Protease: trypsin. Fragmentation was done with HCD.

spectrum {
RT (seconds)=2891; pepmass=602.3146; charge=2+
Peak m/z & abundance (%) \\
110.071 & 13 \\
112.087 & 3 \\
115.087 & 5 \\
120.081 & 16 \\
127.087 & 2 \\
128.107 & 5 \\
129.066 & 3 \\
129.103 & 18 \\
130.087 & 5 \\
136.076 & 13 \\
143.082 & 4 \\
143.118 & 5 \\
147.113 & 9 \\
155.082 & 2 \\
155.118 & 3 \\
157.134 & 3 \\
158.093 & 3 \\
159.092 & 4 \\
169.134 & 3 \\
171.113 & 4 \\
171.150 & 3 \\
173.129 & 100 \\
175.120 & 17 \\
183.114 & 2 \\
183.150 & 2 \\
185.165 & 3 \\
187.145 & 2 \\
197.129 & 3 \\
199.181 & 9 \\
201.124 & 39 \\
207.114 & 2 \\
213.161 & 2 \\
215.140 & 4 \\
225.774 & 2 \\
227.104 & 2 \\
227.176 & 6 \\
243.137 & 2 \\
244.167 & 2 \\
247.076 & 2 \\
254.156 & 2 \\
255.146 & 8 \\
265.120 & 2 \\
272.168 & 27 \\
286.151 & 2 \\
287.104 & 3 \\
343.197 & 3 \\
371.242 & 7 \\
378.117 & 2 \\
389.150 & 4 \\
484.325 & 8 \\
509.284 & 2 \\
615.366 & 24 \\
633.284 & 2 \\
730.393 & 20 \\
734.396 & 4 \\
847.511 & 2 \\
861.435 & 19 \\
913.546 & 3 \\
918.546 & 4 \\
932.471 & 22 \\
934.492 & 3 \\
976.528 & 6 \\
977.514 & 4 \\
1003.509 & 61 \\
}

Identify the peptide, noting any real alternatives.
  TVAAMDMLVPR (confidence 99%)

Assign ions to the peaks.
112.087 (immonium R-NH3), 115.087 (AA-CO internal), 143.082 (AA internal), 143.118 (VA-CO internal), 158.093 (y1-NH3), 169.134 (VP-CO internal), 171.113 (VA internal), 173.129 (a2), 175.120 (y1), 183.114 (b2-H2O), 185.165 (LV-CO internal), 197.129 (VP internal), 201.124 (b2), 213.161 (LV internal), 244.167 (a3), 247.076 (MD internal), 255.146 (y2-NH3), 343.197 (b4), 371.242 (y3), 378.117 (MDM internal), 389.150 (AAMD internal), 484.325 (y4), 615.366 (y5), 730.393 (y6), 861.435 (y7), 1003.509 (y9)

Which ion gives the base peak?
m/z 173.129: a2, the first 2 residues (TV), charge 1+, minus CO.